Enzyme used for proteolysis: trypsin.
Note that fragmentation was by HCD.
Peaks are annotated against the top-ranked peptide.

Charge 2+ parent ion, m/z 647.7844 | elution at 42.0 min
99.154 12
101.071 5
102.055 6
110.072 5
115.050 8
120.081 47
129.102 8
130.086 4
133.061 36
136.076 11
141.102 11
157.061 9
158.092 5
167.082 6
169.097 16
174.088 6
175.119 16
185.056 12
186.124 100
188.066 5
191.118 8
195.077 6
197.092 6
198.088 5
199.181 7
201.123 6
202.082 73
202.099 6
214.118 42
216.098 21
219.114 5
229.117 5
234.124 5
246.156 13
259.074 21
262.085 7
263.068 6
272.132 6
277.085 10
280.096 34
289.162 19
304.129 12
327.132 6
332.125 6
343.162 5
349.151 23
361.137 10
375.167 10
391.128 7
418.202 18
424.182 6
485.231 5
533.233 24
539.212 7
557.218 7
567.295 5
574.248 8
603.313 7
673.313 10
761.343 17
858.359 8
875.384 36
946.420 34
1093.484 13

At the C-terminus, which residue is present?
Arginine, written R.

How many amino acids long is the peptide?
Length: 11 residues.

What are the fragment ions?
175.119 (y1), 289.162 (y2), 418.202 (y3), 533.233 (y4), 761.343 (y6), 875.384 (y7), 946.420 (y8), 1093.484 (y9), 202.082 (b2), 349.151 (b3), 158.092 (y1-NH3), 272.132 (y2-NH3), 858.359 (y7-NH3), 185.056 (b2-NH3), 332.125 (b3-NH3), 174.088 (a2), 343.162 (int NDL), 102.055 (imm. E), 120.081 (imm. F)

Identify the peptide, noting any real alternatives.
{"SNFANDLDENR": "99%"}

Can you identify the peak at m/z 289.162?
The ion y2 accounts for m/z 289.162: the last 2 residues (NR), charge 1+.

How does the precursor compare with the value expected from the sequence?
The theoretical value, m/z 647.7866, yields a relative error of -3.3 ppm.

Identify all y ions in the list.
y1, y2, y3, y4, y6, y7, y8 and y9.